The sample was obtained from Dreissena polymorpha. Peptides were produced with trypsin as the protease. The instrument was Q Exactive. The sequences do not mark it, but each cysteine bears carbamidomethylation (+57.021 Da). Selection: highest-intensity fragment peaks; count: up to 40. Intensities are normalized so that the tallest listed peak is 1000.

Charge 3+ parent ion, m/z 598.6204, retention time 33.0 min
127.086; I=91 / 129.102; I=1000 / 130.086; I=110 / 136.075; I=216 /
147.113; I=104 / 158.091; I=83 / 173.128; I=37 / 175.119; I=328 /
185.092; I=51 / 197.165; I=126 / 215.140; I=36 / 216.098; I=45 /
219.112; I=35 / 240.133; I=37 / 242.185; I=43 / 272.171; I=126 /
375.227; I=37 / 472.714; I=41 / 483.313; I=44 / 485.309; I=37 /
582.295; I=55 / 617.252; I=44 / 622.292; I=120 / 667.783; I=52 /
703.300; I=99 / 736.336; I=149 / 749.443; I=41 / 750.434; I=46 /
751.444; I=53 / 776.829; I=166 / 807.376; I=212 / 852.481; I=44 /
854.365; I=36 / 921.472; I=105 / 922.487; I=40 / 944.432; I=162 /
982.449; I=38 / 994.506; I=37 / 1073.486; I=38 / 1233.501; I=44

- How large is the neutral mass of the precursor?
  Computed: 1792.839 Da. Method: (m/z − 1.00728) × 3.

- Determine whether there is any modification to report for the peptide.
  Modifications to report: none.

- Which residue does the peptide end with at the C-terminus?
  R (arginine).

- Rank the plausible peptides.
  * KLFATCEHANAFNDR - 0.99

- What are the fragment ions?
  158.091 [y1-NH3], 175.119 [y1], 219.112 [int(FA)], 242.185 [b2], 272.171 [b5-H2O(2+)], 472.714 [y8(2+)], 617.252 [y10(2+)], 622.292 [y5], 667.783 [y11(2+)], 703.300 [y12(2+)], 736.336 [y6], 776.829 [y13(2+)], 807.376 [y7], 944.432 [y8], 1073.486 [y9], 1233.501 [y10]

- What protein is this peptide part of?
  Cytochrome P450 (DPMN_191085, A0A9D3Y1S4), residues 102 to 116.

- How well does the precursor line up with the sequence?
  Using the theoretical m/z of 598.6178, one obtains an error of +4.4 ppm.

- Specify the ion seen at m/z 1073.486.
  The ion y9 gives the peak at m/z 1073.486; it corresponds to the last 9 residues (EHANAFNDR), charge 1+.

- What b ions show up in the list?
  b2.